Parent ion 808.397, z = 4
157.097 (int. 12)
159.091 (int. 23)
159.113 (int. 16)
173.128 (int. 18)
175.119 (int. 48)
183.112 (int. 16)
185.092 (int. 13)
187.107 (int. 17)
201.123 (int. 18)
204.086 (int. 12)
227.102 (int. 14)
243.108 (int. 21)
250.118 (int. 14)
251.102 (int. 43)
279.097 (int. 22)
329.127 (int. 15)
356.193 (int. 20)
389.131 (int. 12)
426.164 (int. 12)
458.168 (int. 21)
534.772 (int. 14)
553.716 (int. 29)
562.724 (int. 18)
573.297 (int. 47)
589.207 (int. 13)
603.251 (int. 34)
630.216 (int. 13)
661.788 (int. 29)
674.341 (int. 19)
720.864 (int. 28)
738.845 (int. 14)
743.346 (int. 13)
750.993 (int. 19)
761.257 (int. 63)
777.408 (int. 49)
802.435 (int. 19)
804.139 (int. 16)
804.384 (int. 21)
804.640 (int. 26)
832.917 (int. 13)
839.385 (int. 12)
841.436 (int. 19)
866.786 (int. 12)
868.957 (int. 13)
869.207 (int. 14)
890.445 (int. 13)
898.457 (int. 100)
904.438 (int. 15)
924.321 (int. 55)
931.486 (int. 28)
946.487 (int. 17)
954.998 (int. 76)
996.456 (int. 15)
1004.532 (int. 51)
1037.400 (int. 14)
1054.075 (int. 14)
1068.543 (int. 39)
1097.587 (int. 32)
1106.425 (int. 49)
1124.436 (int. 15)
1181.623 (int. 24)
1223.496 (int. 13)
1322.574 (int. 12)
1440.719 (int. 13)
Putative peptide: PMC[Carbamidomethyl]AED[Carbamidomethyl]YLSVVLNQLC[Carbamidomethyl]VLHEKTPVSDR (confidence 0.30); or MPC[Carbamidomethyl]AED[Carbamidomethyl]YLSVVLNQLC[Carbamidomethyl]VLHEKTPVSDR (confidence 0.15); or M[Carbamidomethyl]PC[Carbamidomethyl]AEDYLSVVLNQLC[Carbamidomethyl]VLHEKTPVSDR (confidence 0.15); or MPC[Carbamidomethyl]AE[Carbamidomethyl]DYLSVVLNQLC[Carbamidomethyl]VLHEKTPVSDR (confidence 0.10); or none of these (confidence 0.30)
Assigned peaks, taking the likeliest candidate:
* 175.119 = y(1)
* 573.297 = y(5)
* 674.341 = y(6)
* 802.435 = y(7)
* 931.486 = y(8)
* 1068.543 = y(9)
* 534.772 = y(9)++
* 1181.623 = y(10)
* 1440.719 = y(12)
* 720.864 = y(12)++
* 777.408 = y(13)++
* 841.436 = y(14)++
* 898.457 = y(15)++
* 954.998 = y(16)++
* 1004.532 = y(17)++
* 1054.075 = y(18)++
* 1097.587 = y(19)++
* 389.131 = b(3)
* 589.207 = b(5)
* 761.257 = b(6)
* 924.321 = b(7)
* 1037.400 = b(8)
* 1124.436 = b(9)
* 1223.496 = b(10)
* 1322.574 = b(11)
* 832.917 = y(14)-NH3++
* 946.487 = y(16)-NH3++
* 1106.425 = b(9)-H2O
* 804.139 = p-NH3++++
* 159.113 = int(SV-CO)
* 173.128 = int(LS-CO)
* 183.112 = int(LS-H2O)
* 187.107 = int(SV)
* 201.123 = int(LS)
* 243.108 = int(NQ)
* 356.193 = int(LNQ)
* 804.384 = p-NH3++++ isotope
* 804.640 = p-NH3++++ 2nd isotope

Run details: Proteins were cut into peptides with trypsin. Fragmentation mode: HCD.